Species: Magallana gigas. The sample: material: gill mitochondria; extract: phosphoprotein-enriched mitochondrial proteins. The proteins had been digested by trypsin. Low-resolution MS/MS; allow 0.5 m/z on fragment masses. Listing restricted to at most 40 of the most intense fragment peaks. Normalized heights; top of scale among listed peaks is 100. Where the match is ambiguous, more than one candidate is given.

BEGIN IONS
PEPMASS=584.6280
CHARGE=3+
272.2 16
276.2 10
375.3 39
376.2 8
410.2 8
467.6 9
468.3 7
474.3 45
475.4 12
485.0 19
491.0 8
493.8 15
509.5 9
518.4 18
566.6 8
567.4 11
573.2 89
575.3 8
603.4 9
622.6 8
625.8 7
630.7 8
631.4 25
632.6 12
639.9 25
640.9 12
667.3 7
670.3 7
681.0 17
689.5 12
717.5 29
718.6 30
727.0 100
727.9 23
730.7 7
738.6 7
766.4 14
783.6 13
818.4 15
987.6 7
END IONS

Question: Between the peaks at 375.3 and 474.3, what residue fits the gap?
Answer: The residue mass of valine (V) is 99.1, which matches the gap of 99.0.

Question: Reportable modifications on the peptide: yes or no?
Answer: No reportable modification.

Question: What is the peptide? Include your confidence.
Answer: {"WIDVHDPATNEVVTR": "almost certain, 99%"}

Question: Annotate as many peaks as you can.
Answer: 272.2 a2, 276.2 y2, 375.3 y3, 376.2 y3 isotope, 410.2 y7(2+), 467.6 b8(2+), 474.3 y4, 475.4 y4 isotope, 485.0 y9-H2O(2+) or y13(3+), 493.8 y9(2+), 509.5 b9-H2O(2+), 518.4 b9(2+), 575.3 b10(2+), 603.4 y5, 630.7 b11-H2O(2+), 639.9 b11(2+), 689.5 b12(2+), 717.5 y6, 727.0 y13(2+), 766.4 b6, 783.6 y14(2+), 818.4 y7